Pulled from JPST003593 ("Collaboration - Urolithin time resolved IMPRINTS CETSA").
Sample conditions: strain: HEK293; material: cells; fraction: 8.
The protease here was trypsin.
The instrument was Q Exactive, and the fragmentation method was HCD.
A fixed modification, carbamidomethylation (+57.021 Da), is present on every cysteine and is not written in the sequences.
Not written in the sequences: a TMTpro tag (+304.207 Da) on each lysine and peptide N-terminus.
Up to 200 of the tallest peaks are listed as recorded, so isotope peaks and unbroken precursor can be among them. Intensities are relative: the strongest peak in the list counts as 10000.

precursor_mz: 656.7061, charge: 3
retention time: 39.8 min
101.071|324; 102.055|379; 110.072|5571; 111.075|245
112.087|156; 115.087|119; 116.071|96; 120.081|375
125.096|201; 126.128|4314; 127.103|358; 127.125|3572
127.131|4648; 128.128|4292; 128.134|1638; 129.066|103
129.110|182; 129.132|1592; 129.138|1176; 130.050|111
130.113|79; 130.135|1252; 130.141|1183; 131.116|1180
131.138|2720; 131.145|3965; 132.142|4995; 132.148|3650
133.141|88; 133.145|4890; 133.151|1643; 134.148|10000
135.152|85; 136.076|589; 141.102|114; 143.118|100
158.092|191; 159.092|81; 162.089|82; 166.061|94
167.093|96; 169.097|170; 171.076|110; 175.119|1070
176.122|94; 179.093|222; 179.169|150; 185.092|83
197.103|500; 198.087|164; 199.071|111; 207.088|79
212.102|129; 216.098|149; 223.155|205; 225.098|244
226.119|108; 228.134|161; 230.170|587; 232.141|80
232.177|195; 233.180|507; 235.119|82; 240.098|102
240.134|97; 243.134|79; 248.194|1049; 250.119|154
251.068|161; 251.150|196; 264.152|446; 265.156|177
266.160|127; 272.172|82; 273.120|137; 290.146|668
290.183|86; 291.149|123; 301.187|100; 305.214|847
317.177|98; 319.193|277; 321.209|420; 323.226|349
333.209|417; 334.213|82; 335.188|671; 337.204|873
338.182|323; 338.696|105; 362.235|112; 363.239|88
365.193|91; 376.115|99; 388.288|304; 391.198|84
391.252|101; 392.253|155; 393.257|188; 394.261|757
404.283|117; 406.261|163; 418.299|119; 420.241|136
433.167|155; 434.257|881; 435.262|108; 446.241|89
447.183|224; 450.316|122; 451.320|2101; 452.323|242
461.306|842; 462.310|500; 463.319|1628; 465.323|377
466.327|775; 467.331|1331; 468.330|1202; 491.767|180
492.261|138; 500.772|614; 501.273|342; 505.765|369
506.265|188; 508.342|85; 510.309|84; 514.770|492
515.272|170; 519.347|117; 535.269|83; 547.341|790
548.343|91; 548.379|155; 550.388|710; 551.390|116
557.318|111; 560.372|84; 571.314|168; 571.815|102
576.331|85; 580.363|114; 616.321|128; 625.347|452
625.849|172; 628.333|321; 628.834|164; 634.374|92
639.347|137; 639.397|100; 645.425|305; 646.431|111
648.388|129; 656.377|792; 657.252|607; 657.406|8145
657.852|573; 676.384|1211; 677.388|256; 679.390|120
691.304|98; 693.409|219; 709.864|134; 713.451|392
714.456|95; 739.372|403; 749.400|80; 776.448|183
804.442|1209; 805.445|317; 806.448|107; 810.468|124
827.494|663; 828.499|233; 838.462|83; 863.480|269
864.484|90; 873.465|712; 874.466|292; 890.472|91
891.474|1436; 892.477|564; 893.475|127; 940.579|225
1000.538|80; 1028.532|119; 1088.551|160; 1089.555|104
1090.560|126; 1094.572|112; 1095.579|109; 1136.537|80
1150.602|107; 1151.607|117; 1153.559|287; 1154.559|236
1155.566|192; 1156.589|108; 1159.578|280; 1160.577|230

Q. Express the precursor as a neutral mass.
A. 1967.096 Da. Working: subtract the proton mass 1.00728 from the m/z, then multiply by 3.

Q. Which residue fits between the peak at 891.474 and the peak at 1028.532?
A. The difference is 137.058, which corresponds to histidine (H), residue mass 137.059.

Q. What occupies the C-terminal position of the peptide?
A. Residue: lysine (K).

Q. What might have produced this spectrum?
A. ELEQSHINYVK, probability 99%

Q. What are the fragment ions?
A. 451.320 y1, 550.388 y2, 713.451 y3, 827.494 y4, 940.579 y5, 434.257 b1, 547.341 b2, 676.384 b3, 804.442 b4, 891.474 b5, 1028.532 b6, 514.770 b6++, 571.314 b7++, 628.333 b8++, 709.864 b9++, 810.468 y4-NH3, 873.465 b5-H2O, 505.765 b6-H2O++, 406.261 a1, 519.347 a2, 648.388 a3, 776.448 a4, 863.480 a5, 1000.538 a6, 197.103 internal-SH-CO, 198.087 internal-QS-H2O, 207.088 internal-SH-H2O, 216.098 internal-QS, 223.155 internal-HI-CO, 225.098 internal-SH, 228.134 internal-IN, 243.134 internal-LE, 251.150 internal-HI, 338.182 internal-SHI, 365.193 internal-HIN, 391.198 internal-INY, 101.071 immonium Q, 102.055 immonium E, 110.072 immonium H, 136.076 immonium Y, 305.214 tag ion, 126.128 tag reporter, 127.125 tag reporter, 127.131 tag reporter, 128.128 tag reporter, 128.134 tag reporter, 129.132 tag reporter, 129.138 tag reporter, 130.135 tag reporter, 130.141 tag reporter, 131.138 tag reporter, 131.145 tag reporter, 132.142 tag reporter, 132.148 tag reporter, 133.141 tag reporter, 133.145 tag reporter, 133.151 tag reporter, 134.148 tag reporter, 135.152 tag reporter, 111.075 immonium H isotope, 435.262 b1 isotope, 452.323 y1 isotope, 506.265 b6-H2O++ isotope, 515.272 b6++ isotope, 548.343 b2 isotope, 551.390 y2 isotope, 571.815 b7++ isotope, 628.834 b8++ isotope, 677.388 b3 isotope, 714.456 y3 isotope, 805.445 b4 isotope, 806.448 b4 2nd isotope, 828.499 y4 isotope, 864.484 a5 isotope, 874.466 b5-H2O isotope, 892.477 b5 isotope, 893.475 b5 2nd isotope